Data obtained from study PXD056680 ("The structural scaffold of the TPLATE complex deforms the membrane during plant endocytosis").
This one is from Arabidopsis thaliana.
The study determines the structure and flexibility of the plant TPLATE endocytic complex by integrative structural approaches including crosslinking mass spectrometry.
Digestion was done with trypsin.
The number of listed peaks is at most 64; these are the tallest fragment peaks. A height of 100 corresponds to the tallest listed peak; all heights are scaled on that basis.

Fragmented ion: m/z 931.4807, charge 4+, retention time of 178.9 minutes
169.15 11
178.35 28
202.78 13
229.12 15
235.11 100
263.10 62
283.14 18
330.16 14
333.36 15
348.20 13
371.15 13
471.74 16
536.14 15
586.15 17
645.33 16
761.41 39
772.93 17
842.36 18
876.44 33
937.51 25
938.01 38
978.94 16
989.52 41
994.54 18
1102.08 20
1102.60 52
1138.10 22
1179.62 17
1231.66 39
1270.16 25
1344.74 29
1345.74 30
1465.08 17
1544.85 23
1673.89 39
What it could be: {"DFIGTLDYIFYTADTLTVESLLELLDEESLRK": 0.90}
Modifications: none; Chemical formula: C170H264N36O57; Calculated monoisotopic mass: 3721.8866 Da; Cleavages seen: 11 of 31; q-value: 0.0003; Taxon: Arabidopsis thaliana; Neutral mass: 3721.894 Da; Residues whose order the peaks leave open: D1-F2, I3-A13, D14-L16, T17-V18, S20-L21, E27-K32
Annotated peaks:
229.12 LD internal
235.11 a2
263.10 b2
761.41 y6
772.93 y13(2+)
876.44 y7
937.51 y16(2+)
938.01 y16(2+) isotope
989.52 y8
1102.08 y19(2+)
1102.60 y9
1179.62 y21-17(2+)
1231.66 y10
1344.74 y11
1345.74 y11 isotope
1544.85 y13
1673.89 y14